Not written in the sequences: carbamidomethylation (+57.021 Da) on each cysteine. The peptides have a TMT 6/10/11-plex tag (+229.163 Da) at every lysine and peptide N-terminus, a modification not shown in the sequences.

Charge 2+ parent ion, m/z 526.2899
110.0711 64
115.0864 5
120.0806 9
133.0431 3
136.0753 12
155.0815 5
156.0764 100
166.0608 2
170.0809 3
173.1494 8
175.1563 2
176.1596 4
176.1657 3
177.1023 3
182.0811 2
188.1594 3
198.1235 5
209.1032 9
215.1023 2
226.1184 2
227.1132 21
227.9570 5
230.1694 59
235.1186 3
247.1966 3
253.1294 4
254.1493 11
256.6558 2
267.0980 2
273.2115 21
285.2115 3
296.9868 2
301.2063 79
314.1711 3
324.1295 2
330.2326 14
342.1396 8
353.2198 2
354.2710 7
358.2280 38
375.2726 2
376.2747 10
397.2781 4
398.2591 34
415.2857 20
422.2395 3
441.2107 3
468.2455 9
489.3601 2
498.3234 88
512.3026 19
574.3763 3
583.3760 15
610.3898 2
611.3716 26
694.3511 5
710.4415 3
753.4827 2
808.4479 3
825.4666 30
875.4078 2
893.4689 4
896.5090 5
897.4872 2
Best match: QPGVVDAH (prob. 99%)
Calculated monoisotopic mass: 1050.5661 Da
Mass error: -0.8 ppm
Neutral mass: 1050.565 Da
Annotated peaks: 156.0764 -> y1, 227.1132 -> y2, 342.1396 -> y3, 441.2107 -> y4, 694.3511 -> y7, 358.2280 -> b1, 512.3026 -> b3, 611.3716 -> b4, 710.4415 -> b5, 825.4666 -> b6, 896.5090 -> b7, 209.1032 -> y2-18, 324.1295 -> y3-18, 330.2326 -> a1, 583.3760 -> a4, 155.0815 -> internal-PG, 215.1023 -> internal-VD, 254.1493 -> internal-PGV, 314.1711 -> internal-VVD, 353.2198 -> internal-PGVV, 468.2455 -> internal-PGVVD, 110.0711 -> Imm-H, 230.1694 -> tag ion

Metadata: The sample under study is from Drosophila melanogaster. Digestion: trypsin. The peptide ions were fragmented by HCD; the mass spectrometer was Orbitrap Fusion.